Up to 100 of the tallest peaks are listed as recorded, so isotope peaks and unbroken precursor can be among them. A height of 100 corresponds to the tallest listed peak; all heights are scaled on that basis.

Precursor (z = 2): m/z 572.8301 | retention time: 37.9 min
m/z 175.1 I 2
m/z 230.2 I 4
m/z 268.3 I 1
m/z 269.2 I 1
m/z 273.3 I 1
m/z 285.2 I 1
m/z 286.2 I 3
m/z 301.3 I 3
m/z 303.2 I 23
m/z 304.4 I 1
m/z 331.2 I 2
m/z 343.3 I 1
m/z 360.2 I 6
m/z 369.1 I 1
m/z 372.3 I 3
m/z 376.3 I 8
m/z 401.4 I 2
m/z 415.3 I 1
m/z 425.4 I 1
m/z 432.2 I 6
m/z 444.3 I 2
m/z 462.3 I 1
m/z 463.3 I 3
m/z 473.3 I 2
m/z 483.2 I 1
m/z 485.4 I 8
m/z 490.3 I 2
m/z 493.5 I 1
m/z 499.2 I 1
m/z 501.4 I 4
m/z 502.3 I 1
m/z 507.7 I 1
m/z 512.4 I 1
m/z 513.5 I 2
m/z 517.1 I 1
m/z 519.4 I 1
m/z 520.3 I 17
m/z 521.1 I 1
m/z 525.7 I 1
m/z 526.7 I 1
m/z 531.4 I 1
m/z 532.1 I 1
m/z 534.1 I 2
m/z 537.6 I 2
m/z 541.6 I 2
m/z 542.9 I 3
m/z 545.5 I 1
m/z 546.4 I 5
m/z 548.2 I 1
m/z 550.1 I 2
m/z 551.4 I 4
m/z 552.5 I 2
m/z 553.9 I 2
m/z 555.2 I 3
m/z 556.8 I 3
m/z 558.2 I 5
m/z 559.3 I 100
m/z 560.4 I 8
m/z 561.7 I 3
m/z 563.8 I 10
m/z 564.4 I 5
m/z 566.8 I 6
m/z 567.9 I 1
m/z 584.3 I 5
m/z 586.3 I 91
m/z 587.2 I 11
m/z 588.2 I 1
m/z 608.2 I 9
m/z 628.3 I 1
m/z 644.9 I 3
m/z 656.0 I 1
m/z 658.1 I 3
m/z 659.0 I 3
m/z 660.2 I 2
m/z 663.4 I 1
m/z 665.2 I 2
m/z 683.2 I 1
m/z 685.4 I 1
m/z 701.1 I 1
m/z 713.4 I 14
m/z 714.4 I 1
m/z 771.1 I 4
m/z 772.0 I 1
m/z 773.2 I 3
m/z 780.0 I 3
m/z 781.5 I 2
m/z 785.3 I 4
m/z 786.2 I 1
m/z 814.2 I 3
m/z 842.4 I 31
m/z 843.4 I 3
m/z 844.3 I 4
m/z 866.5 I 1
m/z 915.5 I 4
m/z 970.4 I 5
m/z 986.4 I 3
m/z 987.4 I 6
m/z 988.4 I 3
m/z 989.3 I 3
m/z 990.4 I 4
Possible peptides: {"[+229.1629]-AAIVEEQR": 0.99}
Monoisotopic mass: 1143.6451 Da
Bonds covered: 7 of 7
Species: Mus musculus
Observed mass: 1143.646 Da
Stretches of unproven order: none
Identified fragments:
  175.1 y1
  301.3 b1
  303.2 y2
  372.3 b2
  432.2 y3
  485.4 b3
  563.8 precursor-18^2
  584.3 b4
  713.4 b5
  714.4 b5+i
  773.2 y6
  842.4 b6
  843.4 b6+i
  844.3 y7
  970.4 b7

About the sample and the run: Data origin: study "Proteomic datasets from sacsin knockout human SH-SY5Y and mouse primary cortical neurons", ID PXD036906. Biological source: Mus musculus. The study asks how loss of sacsin, the protein mutated in the inherited cerebellar ataxia ARSACS, causes cellular deficits. Sacsin knockout and wild type human SH-SY5Y cells and mouse primary cortical neurons were profiled by proteome, phosphoproteome, kinome and surfaceome analyses. The single run here is a TMT-multiplexed primary neuron proteome search result that combines both genotypes. Protease used: trypsin. Ion dissociation was performed by CID. Fragment m/z values are accurate only to about 0.5.